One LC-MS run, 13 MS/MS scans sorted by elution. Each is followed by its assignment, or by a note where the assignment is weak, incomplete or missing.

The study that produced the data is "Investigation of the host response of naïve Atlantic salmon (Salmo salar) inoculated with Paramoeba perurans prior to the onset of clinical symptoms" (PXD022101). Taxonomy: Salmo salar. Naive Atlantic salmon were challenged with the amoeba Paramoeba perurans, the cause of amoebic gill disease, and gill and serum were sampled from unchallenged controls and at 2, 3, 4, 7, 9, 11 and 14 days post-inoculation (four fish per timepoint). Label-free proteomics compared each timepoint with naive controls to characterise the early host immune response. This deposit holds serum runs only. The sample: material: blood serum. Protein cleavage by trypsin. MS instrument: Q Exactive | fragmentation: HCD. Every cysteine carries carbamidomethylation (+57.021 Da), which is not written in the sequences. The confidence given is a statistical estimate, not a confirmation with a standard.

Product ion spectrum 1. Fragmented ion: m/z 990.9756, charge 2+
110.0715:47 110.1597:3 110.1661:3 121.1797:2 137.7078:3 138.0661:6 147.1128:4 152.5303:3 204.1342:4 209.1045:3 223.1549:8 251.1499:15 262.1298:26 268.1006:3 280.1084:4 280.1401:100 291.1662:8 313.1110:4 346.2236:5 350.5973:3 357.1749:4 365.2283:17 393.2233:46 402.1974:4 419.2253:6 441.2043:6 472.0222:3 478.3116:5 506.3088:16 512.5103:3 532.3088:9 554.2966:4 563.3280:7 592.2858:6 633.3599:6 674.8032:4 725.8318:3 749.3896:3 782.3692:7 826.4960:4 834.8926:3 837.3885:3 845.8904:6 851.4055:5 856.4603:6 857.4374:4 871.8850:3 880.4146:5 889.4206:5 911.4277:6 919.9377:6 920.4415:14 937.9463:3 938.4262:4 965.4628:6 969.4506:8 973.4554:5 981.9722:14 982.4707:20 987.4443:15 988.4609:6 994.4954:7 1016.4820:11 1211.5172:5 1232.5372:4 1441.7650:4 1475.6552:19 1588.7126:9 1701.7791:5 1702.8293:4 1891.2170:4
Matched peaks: y1 +K = 147.1128; y2 +G = 204.1342; y3 +S = 291.1662; y4 +Q = 419.2253; y5 +L = 532.3088; y6 +T = 633.3599; y8 +SH = 857.4374; y9 +H = 994.4954; y14 = 1475.6552; y15 +L = 1588.7126; y16^2+ +L = 851.4055; y17^2+ +H = 919.9377; b3 +AAH = 280.1401; b4 +L = 393.2233; b5 +L = 506.3088; b6 +G = 563.3280; b8 +GE = 749.3896; b10 +TD[Cation:Na] = 987.4443; b13^2+ +HSH = 674.8032; b16^2+ +TLQ = 845.8904; b17^2+ +S = 889.4206; y4-NH3 = 402.1974; y17-NH3^2+ = 911.4277; b3-H2O = 262.1298; b10-H2O = 969.4506; b16-NH3^2+ = 837.3885; b17-H2O^2+ = 880.4146; a4 = 365.2283; a5 = 478.3116; precursor-H2O^2+ = 981.9722; precursor-NH3^2+ = 982.4707; int AH = 209.1045; int HL-CO = 223.1549; int HL = 251.1499; int LGGE = 357.1749; imm. H = 110.0715
Proposed peptides:
  AAHLLGGETDHSHTLQSGK with a sodium ion in place of a proton (+21.982 Da); the site is not settled [90%]
Protein: Fetuin B (fetub, A0A1S3KK24)
Organism: Salmo salar

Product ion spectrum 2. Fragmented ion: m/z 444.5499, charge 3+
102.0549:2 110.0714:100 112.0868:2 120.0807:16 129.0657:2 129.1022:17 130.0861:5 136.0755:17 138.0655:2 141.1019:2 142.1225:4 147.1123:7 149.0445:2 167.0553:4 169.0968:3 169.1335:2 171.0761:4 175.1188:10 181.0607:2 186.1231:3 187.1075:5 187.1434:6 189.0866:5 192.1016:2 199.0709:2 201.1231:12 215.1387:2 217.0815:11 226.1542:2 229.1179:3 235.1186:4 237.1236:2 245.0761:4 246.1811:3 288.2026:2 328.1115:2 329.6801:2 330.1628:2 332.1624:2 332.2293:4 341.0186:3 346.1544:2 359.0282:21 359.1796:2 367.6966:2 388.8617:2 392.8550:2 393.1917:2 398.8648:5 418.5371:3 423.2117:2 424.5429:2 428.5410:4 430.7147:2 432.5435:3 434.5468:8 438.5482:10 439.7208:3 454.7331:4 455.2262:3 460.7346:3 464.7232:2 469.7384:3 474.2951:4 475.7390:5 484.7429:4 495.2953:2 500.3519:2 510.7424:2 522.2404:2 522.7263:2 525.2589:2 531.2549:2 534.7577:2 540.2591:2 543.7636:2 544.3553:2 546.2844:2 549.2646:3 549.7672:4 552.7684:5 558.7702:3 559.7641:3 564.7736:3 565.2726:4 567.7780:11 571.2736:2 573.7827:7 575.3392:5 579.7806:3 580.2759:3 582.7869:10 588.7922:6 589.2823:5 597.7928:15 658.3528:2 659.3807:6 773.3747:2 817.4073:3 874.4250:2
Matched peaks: no assignments
Proposed peptides: none found

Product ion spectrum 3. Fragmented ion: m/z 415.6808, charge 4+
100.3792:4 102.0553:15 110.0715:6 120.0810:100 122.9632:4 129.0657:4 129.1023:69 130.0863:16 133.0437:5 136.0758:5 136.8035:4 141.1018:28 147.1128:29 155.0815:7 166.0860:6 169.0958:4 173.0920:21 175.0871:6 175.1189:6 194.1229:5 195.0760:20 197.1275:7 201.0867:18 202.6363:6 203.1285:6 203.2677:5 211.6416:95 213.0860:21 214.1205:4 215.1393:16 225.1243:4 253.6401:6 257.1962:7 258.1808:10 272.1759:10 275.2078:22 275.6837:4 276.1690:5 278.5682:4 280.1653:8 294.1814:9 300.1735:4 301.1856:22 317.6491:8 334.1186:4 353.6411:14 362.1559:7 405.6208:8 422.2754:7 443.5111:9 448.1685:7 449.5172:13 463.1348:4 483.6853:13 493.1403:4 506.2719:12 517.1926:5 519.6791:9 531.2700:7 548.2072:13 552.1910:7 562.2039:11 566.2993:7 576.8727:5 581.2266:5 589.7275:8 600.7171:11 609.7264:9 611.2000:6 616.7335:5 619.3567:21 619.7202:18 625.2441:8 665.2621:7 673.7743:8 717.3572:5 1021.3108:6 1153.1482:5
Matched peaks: y1 +K = 147.1128; y2 +K = 275.2078; y3 +F = 422.2754; y3^2+ = 211.6416; y9^2+ = 589.7275; y10^2+ +A = 625.2441; y11^2+ +P = 673.7743; y11^3+ = 449.5172; b2 +AE = 201.0867; y1-H2O = 129.1023; y1-NH3 = 130.0863; y2-H2O = 257.1962; y2-NH3 = 258.1808; y3-NH3^2+ = 203.1285; y10-NH3^2+ = 616.7335; y11-NH3^2+ = 665.2621; a2 = 173.0920; imm. E = 102.0553; imm. F = 120.0810; imm. C(cam) = 133.0437
Proposed peptides:
  AELPAADQCEDFKK plus a calcium ion in place of two protons (+37.947 Da), site not determined [90%]

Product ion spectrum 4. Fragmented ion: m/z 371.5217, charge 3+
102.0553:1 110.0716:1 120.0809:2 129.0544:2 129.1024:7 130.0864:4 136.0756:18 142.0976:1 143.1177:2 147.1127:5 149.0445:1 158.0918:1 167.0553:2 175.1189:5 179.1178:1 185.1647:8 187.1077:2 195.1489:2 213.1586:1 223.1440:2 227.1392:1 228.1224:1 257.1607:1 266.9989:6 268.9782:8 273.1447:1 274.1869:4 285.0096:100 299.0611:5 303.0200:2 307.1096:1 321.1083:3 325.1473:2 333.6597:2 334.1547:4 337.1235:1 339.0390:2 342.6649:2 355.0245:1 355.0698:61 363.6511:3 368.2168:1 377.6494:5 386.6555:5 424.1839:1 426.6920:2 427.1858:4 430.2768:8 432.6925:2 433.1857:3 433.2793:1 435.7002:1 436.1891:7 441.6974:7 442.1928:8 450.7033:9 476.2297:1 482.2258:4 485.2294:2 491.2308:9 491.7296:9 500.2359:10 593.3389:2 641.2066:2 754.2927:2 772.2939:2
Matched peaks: y1 +K = 147.1127; y6^2+ = 342.6649; y8^2+ +SE = 450.7033; y9^2+ +V = 500.2359; b2 +LV = 213.1586; b7 = 754.2927; y1-H2O = 129.1024; y1-NH3 = 130.0864; y6-H2O^2+ = 333.6597; y6-NH3^2+ = 334.1547; y8-H2O^2+ = 441.6974; y8-NH3^2+ = 442.1928; y9-H2O^2+ = 491.2308; b2-H2O = 195.1489; a2 = 185.1647; imm. E = 102.0553; y9-H2O^2+ 13C = 491.7296
Proposed peptides:
  LVSESAELVK, carrying a calcium ion in place of two protons (+37.947 Da) at an undetermined site [90%]

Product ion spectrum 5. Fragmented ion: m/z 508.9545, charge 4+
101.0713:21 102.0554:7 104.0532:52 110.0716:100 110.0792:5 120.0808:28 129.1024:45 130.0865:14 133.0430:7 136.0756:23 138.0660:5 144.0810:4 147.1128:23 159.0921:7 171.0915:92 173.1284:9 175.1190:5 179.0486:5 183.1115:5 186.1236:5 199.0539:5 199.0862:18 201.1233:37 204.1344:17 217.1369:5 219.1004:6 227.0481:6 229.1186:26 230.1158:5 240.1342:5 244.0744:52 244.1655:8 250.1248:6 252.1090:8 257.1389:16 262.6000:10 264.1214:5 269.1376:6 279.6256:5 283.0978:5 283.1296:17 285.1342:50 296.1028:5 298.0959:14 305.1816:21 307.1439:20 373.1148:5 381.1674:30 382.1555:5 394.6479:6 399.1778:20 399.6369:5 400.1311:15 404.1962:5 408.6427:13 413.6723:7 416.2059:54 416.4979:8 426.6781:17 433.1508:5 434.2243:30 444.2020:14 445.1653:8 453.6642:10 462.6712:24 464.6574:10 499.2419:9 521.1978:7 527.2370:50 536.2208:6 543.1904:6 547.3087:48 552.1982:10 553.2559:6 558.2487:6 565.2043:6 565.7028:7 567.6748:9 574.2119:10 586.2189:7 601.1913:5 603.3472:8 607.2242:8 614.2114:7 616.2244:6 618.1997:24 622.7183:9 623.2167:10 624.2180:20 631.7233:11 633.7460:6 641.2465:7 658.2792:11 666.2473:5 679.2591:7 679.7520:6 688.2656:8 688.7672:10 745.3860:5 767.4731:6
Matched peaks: y1 +K = 147.1128; y2 +C = 307.1439; y3 +H = 444.2020; y4 +N = 558.2487; y4^2+ = 279.6256; y9^2+ = 574.2119; y10^2+ +D = 631.7233; y11^2+ +L = 688.2656; b2 +HF = 285.1342; b3 +N = 399.1778; b4 +Q = 527.2370; b4^2+ = 264.1214; b5 +M = 658.2792; y1-H2O = 129.1024; y1-NH3 = 130.0865; y7-H2O^2+ = 433.1508; y9-H2O^2+ = 565.2043; y9-NH3^2+ = 565.7028; y10-H2O^2+ = 622.7183; y10-NH3^2+ = 623.2167; y11-H2O^2+ = 679.2591; y11-NH3^2+ = 679.7520; b3-H2O = 381.1674; b3-NH3 = 382.1555; b5-NH3 = 641.2465; a2 = 257.1389; a4 = 499.2419; imm. Q = 101.0713; imm. M = 104.0532; imm. H = 110.0716; imm. F = 120.0808; imm. C(cam) = 133.0430; imm. Y = 136.0756; y11^2+ 13C = 688.7672
Proposed peptides:
  HFNQMLDYTSAENHCK, carrying a calcium ion in place of two protons (+37.947 Da) at an undetermined site [90%]
Protein: Lectin (LOC106597314, A0A1S3QVR5)
Organism: Salmo salar

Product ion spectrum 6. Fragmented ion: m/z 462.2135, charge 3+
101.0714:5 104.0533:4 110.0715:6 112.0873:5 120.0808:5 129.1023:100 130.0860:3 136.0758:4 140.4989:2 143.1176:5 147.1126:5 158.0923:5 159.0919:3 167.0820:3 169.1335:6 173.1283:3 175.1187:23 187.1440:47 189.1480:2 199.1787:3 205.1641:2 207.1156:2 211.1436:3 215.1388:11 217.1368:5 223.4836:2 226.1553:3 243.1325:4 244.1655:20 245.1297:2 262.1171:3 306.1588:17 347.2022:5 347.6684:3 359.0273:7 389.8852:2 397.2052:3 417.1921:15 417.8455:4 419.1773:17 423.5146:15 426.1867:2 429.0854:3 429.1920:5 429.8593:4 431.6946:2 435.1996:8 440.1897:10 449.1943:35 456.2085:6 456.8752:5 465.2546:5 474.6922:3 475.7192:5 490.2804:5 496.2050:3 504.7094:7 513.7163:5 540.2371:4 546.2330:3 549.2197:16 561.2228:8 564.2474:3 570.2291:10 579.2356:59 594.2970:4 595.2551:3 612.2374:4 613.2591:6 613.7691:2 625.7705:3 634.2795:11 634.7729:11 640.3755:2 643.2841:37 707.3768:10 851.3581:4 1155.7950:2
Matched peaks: y1 +R = 175.1187; y2 +M = 306.1588; y3 +E = 435.1996; y7^2+ = 449.1943; y8^2+ +E = 513.7163; y9^2+ +M = 579.2356; y10^2+ +K = 643.2841; y10^3+ = 429.1920; b8^2+ = 475.7192; b9^2+ +E = 540.2371; y1-NH3 = 158.0923; y3-H2O = 417.1921; y7-H2O^2+ = 440.1897; y8-H2O^2+ = 504.7094; y9-H2O^2+ = 570.2291; y10-H2O^2+ = 634.2795; y10-NH3^2+ = 634.7729; b2-NH3 = 211.1436; precursor-H2O^3+ = 456.2085; imm. M = 104.0533; imm. R-NH3 = 112.0873
Proposed peptides:
  VKMEPVVEEMR plus a calcium ion in place of two protons (+37.947 Da), site not determined [90%]
Protein: Apolipoprotein A-I (APOA1, B5XBH3)
Organism: Salmo salar

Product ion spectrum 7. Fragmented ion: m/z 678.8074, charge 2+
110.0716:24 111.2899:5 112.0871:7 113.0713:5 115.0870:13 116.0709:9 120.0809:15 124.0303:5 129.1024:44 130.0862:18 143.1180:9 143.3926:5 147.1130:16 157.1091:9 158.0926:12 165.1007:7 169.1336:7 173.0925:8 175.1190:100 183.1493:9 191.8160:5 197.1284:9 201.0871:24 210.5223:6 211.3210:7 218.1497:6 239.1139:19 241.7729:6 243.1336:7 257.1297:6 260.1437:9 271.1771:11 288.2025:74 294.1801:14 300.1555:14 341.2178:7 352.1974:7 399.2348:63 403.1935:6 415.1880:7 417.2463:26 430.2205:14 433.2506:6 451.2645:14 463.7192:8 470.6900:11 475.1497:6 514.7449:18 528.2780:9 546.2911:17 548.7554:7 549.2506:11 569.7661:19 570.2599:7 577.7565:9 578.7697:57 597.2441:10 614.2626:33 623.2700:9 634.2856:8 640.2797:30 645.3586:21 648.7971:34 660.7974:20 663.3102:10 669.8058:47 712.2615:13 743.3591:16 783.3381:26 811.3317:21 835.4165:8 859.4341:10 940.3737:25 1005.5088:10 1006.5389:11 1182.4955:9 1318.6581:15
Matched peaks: y1 +R = 175.1190; y2 +L = 288.2025; y3 +E = 417.2463; y4 +E = 546.2911; y5 +V = 645.3586; y7^2+ +KD[Cation:Ca] = 463.7192; y9^2+ +VM = 578.7697; b2 +AE = 201.0871; b3 +V = 300.1555; b6 +MKD[Cation:Ca] = 712.2615; b7 +V = 811.3317; b8 +E = 940.3737; b8^2+ = 470.6900; b10 +EL = 1182.4955; y1-H2O = 157.1091; y1-NH3 = 158.0926; y2-NH3 = 271.1771; y3-H2O = 399.2348; y4-H2O = 528.2780; y9-H2O^2+ = 569.7661; y9-NH3^2+ = 570.2599; y10-H2O^2+ = 634.2856; a2 = 173.0925; a7 = 783.3381; precursor-H2O^2+ = 669.8058; int EL = 243.1336; int MK = 260.1437; imm. R-NH3 = 112.0871
Proposed peptides:
  AEVMKDVEELR with a calcium ion in place of two protons (+37.947 Da); the site is not settled [90%]

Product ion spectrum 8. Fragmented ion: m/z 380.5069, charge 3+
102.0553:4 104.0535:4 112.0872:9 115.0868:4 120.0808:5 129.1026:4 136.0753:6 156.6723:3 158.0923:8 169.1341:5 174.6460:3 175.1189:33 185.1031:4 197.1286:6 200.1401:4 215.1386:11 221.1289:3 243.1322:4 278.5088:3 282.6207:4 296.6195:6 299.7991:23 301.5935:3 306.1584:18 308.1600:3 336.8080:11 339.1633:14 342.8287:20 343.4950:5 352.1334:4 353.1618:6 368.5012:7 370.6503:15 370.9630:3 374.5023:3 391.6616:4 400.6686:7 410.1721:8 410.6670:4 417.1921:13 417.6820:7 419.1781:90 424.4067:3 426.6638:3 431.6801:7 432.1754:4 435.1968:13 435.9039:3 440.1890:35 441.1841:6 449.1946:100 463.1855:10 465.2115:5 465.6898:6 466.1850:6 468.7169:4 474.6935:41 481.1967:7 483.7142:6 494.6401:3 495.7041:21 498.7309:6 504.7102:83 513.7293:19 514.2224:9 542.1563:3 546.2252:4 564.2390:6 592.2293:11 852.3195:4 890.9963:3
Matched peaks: y1 +R = 175.1189; y2 +M = 306.1584; y3 +E = 435.1968; y4^2+ +E[Cation:Ca] = 301.5935; y6^2+ +VV = 400.6686; y7^2+ +P = 449.1946; y7^3+ = 299.7991; b2 +IE = 243.1322; y1-NH3 = 158.0923; y3-H2O = 417.1921; y6-H2O^2+ = 391.6616; y7-H2O^2+ = 440.1890; y8-H2O^2+ = 504.7102; a2 = 215.1386; precursor-H2O^3+ = 374.5023; int PV-CO = 169.1341; int PV = 197.1286; int PVVE[Cation:Ca] = 463.1855; int PVVE[Cation:Ca]E = 592.2293; imm. E = 102.0553; imm. M = 104.0535; imm. R-NH3 = 112.0872
Proposed peptides:
  IEPVVEEMR with a calcium ion in place of two protons (+37.947 Da) (unlocalised) [90%]

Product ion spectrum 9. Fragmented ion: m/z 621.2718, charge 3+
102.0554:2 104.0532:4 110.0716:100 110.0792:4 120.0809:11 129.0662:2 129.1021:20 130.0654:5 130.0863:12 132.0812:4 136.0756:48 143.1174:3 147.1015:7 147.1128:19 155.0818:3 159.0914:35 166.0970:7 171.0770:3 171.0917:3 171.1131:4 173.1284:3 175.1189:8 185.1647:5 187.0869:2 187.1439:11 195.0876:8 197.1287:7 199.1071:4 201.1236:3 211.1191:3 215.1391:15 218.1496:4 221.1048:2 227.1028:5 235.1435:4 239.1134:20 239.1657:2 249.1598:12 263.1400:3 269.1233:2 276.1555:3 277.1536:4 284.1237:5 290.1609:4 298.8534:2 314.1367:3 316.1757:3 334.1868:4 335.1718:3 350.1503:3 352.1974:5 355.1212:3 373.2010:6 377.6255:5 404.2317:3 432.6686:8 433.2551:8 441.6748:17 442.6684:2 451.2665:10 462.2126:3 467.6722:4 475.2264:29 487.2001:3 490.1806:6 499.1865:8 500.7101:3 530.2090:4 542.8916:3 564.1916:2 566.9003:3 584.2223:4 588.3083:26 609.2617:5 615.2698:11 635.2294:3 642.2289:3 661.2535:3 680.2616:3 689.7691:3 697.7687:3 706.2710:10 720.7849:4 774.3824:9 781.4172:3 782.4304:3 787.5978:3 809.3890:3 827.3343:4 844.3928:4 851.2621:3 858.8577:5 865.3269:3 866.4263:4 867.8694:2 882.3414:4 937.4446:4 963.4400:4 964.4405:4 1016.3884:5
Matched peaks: y1 +K = 147.1128; y2 +A = 218.1496; y3 +W = 404.2317; y8 = 882.3414; y8^2+ = 441.6748; y9^2+ +D = 499.1865; y13^2+ = 706.2710; b2 +HT = 239.1134; b3 +I = 352.1974; b4 +V = 451.2665; y1-H2O = 129.1021; y1-NH3 = 130.0863; y2-NH3 = 201.1236; y8-H2O^2+ = 432.6686; y9-H2O^2+ = 490.1806; y11-H2O^2+ = 584.2223; b2-H2O = 221.1048; b3-H2O = 334.1868; b4-H2O = 433.2551; b14-H2O^2+ = 720.7849; a2 = 211.1191; precursor-H2O^3+ = 615.2698; int GP = 155.0818; int TI-CO = 187.1439; int VP = 197.1287; int PE-CO = 199.1071; int TI = 215.1391; int PE = 227.1028; int NGP = 269.1233; int PES = 314.1367; int PESTD = 530.2090; imm. E = 102.0554; imm. H = 110.0716; imm. W = 159.0914
Proposed peptides:
  HTIVPESTDGNGPDWAK with a calcium ion in place of two protons (+37.947 Da); the site is not settled [90%]

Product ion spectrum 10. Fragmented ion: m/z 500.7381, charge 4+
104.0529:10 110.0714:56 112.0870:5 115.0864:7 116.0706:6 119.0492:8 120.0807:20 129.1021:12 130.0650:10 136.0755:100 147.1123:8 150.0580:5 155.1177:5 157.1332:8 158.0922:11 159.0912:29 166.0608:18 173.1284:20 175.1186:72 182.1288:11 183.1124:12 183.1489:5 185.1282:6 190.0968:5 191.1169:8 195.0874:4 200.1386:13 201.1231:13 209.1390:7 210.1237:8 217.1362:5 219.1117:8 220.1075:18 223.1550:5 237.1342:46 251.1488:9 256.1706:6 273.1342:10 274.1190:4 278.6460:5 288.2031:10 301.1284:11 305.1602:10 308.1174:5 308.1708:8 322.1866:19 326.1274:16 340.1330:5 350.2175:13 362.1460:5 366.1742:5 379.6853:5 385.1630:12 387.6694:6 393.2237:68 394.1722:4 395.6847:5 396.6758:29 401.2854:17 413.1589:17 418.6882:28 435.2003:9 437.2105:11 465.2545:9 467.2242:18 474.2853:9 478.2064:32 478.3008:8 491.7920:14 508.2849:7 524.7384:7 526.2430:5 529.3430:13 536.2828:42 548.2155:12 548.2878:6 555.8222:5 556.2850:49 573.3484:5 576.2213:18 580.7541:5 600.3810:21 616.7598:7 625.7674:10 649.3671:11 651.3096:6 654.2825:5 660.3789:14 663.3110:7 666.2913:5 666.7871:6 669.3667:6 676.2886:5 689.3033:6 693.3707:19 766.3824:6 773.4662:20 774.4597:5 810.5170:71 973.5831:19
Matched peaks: y1 +R = 175.1186; y2 +F = 322.1866; y3 +A = 393.2237; y4 +Y = 556.2850; y4^2+ = 278.6460; y5 +I = 669.3667; y9^2+ = 524.7384; y11^2+ +SD = 625.7674; y12^2+ +T = 676.2886; b2 +VH = 237.1342; b3 +L = 350.2175; b5 +DA = 536.2828; b6 +I = 649.3671; b11^2+ = 580.7541; b13^2+ +GN = 666.2913; y1-NH3 = 158.0922; y2-NH3 = 305.1602; y6-NH3 = 766.3824; y11-H2O^2+ = 616.7598; a2 = 209.1390; a5 = 508.2849; int AI-CO = 157.1332; int AI = 185.1282; int AF-CO = 191.1169; int AF = 219.1117; int HL-CO = 223.1550; int HL = 251.1488; int HLD = 366.1742; int HLDA = 437.2105; imm. H = 110.0714; imm. R-NH3 = 112.0870; imm. F = 120.0807; imm. Y = 136.0755; b13^2+ 13C = 666.7871
Proposed peptides:
  VHLDAITSDDAGNIYAFR with a sodium ion in place of a proton (+21.982 Da) (unlocalised) [90%]
Protein: Hemopexin (hpxa, A0A1S3PQV6)
Organism: Salmo salar

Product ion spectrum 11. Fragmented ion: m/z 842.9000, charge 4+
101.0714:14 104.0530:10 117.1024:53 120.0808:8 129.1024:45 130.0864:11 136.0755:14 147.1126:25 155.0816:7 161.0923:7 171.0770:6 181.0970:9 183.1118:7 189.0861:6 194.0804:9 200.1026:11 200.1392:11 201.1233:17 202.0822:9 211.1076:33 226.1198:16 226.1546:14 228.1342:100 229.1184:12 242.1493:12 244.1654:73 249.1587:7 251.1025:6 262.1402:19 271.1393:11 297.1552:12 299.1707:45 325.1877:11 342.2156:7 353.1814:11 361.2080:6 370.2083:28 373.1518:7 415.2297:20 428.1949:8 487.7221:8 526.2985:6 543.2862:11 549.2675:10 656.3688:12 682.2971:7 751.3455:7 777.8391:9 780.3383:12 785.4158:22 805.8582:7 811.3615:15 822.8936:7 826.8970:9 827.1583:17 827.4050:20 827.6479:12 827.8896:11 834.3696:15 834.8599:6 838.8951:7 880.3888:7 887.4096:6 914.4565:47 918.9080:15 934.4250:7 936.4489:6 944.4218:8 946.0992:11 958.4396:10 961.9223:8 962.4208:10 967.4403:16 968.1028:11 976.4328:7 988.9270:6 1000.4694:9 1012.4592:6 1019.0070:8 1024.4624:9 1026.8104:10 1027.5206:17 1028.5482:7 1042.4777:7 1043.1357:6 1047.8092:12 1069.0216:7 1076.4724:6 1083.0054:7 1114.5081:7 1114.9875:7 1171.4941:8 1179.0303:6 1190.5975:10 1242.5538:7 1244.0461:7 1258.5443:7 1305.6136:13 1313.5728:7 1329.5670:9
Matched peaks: y1 +K = 147.1126; y2 +P = 244.1654; y4 +GN = 415.2297; y5 +Q = 543.2862; y6 +L = 656.3688; y7 +E = 785.4158; y8 +E = 914.4565; y10 +YI = 1190.5975; y27^3+ = 967.4403; b2 +VQ = 228.1342; b3 +A = 299.1707; b4 +A = 370.2083; b6 +VG = 526.2985; b10 = 1000.4694; y1-H2O = 129.1024; y1-NH3 = 130.0864; y2-H2O = 226.1546; b2-NH3 = 211.1076; b4-NH3 = 353.1814; a2 = 200.1392; a4 = 342.2156; precursor-CH4SO^4+ = 826.8970; int AAV = 242.1493; int QAA = 271.1393; int AVGP = 325.1877; imm. Q = 101.0714; imm. M = 104.0530; imm. Y = 136.0755
Proposed peptides:
  VQAAVGPM[Oxidation]TESLGQGQGQAAKDYIEELQGNPK and a potassium ion in place of a proton (+37.956 Da), position not fixed by the fragments [35%]

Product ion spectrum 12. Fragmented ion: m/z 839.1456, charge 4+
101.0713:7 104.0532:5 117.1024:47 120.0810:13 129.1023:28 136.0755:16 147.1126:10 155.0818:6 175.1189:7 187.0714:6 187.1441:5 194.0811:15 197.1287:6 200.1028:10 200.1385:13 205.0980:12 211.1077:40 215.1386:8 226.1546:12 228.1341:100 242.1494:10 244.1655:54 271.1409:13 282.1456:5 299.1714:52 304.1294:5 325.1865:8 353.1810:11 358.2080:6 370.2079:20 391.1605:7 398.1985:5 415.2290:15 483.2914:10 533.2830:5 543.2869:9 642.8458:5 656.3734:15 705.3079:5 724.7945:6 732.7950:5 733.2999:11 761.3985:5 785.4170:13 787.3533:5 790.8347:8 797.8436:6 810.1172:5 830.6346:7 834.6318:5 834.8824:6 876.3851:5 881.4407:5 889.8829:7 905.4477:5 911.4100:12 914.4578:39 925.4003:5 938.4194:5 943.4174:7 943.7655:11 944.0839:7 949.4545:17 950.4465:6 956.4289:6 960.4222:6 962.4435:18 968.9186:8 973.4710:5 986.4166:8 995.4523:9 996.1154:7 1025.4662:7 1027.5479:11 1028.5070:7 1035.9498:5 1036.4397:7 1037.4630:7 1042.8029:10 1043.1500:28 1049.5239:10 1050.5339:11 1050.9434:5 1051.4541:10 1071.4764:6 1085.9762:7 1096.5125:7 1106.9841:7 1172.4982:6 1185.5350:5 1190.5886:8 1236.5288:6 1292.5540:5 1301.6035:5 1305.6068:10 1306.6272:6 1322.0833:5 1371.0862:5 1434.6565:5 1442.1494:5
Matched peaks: y1 +K = 147.1126; y2 +P = 244.1655; y3 +N = 358.2080; y4 +G = 415.2290; y5 +Q = 543.2869; y6 +L = 656.3734; y7 +E = 785.4170; y8 +E = 914.4578; y9 +I = 1027.5479; y10 +Y = 1190.5886; y18^2+ = 973.4710; y26^3+ = 943.4174; y27^3+ +G = 962.4435; y28^3+ +V = 995.4523; y30^3+ +AA = 1042.8029; b2 +VQ = 228.1341; b3 +A = 299.1714; b4 +A = 370.2079; y1-H2O = 129.1023; y2-H2O = 226.1546; y4-NH3 = 398.1985; y27-NH3^2+ = 1434.6565; b2-NH3 = 211.1077; b3-NH3 = 282.1456; b4-NH3 = 353.1810; a2 = 200.1385; precursor-H2O^4+ = 834.6318; precursor-NH3^4+ = 834.8824; int GP = 155.0818; int GE = 187.0714; int QA = 200.1028; int LQ = 242.1494; int QAA = 271.1409; int AVGP = 325.1865; imm. Q = 101.0713; imm. M = 104.0532; imm. Y = 136.0755
Proposed peptides:
  VQAAVGPMTESLGEGQGQAAKDYIEELQGNPK, carrying a potassium ion in place of a proton (+37.956 Da) at an undetermined site [90%]
Protein: Apolipoprotein A-II (apoa2, A0A1S3N7Q2)
Organism: Salmo salar

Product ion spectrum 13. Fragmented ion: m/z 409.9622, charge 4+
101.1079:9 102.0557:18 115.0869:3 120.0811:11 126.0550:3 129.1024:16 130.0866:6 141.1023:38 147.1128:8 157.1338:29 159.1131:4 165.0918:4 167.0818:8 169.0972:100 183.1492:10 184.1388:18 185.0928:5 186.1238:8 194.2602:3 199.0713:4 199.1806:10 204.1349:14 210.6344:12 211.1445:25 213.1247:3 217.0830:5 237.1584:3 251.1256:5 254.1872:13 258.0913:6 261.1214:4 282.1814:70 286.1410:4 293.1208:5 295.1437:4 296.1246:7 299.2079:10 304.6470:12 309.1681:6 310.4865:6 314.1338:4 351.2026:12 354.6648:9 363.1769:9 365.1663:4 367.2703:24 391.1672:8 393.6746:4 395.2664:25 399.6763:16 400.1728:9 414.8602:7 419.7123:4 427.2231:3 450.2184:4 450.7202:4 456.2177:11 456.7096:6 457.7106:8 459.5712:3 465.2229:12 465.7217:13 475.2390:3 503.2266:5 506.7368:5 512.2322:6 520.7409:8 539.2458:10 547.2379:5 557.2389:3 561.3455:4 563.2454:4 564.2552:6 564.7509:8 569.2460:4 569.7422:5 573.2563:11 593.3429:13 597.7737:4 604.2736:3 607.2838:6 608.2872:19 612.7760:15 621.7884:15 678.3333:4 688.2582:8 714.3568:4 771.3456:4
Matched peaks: no assignments
Proposed peptides: not identified